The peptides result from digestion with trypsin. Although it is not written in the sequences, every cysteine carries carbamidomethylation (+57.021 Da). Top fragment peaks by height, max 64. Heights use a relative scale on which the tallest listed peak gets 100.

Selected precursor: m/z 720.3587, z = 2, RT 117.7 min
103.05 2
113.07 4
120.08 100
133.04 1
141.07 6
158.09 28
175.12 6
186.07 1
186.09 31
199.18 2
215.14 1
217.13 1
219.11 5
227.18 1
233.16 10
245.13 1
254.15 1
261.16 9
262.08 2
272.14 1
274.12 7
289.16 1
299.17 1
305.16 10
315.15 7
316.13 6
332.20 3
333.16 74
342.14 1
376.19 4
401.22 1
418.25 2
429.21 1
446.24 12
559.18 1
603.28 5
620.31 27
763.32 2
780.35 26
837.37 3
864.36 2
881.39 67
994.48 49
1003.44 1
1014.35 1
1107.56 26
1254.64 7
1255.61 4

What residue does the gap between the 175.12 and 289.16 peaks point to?
The residue mass of asparagine (N) is 114.04, which matches the gap of 114.04.

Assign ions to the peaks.
175.12: y1 +R, 289.16: y2 +N, 376.19: y3 +S, 620.31: y5 +PF, 780.35: y6 +C, 881.39: y7 +T, 994.48: y8 +I, 1107.56: y9 +L, 1254.64: y10 +F, 186.09: b2 +NA, 333.16: b3 +F, 446.24: b4 +L, 272.14: y2-NH3, 603.28: y5-NH3, 763.32: y6-NH3, 864.36: y7-NH3, 315.15: b3-H2O, 316.13: b3-NH3, 429.21: b4-NH3, 158.09: a2, 305.16: a3, 418.25: a4, 199.18: int. LI-CO, 215.14: int. IT, 217.13: int. PF-CO, 219.11: int. AF, 227.18: int. LI, 233.16: int. FL-CO, 245.13: int. PF, 261.16: int. FL, 262.08: int. TC, 332.20: int. AFL, 120.08: immonium F, 133.04: immonium C(cam)

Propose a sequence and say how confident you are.
NAFLITCPFSNR, 99%

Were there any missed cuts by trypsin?
Zero.